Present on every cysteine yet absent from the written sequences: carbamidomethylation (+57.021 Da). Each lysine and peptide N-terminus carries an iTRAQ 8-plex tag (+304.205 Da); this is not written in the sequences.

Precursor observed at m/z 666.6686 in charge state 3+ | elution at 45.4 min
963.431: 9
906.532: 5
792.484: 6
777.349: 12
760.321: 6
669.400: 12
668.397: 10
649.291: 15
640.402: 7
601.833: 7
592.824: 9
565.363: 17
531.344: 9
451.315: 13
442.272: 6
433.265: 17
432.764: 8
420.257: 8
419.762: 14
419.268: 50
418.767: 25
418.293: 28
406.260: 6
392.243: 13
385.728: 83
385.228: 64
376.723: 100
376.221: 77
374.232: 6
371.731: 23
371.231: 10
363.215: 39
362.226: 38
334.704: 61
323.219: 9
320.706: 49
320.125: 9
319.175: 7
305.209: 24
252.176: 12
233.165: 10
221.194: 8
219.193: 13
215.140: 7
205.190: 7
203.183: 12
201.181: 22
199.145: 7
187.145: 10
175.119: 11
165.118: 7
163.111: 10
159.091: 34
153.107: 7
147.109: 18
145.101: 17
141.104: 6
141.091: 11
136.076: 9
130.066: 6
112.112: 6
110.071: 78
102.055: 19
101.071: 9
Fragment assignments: Imm-Q 101.071, Imm-E 102.055, Imm-W 159.091, y1 175.119, y3 319.175, b1 418.293, b2 565.363, y6 649.291, y7-NH3 760.321, y7 777.349, b4 792.484, b5 906.532, y8 963.431
Assignment: IFINNEWQNSESGR
Match confidence: good
Modifications: only the fixed ones
Calculated mass: 1996.9910 Da
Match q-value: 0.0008
Species: Capra hircus
Observed mass: 1996.984 Da

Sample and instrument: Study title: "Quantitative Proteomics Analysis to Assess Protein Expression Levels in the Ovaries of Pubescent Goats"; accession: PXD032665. The sample under study is from Capra hircus. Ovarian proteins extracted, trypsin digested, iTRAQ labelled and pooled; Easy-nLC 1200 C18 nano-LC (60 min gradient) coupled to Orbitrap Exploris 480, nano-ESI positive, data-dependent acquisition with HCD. Recorded for this sample: strain: Anhui white goat; material: ovary; itraq mix: prepubertal and pubertal ovaries. The sample was digested using trypsin.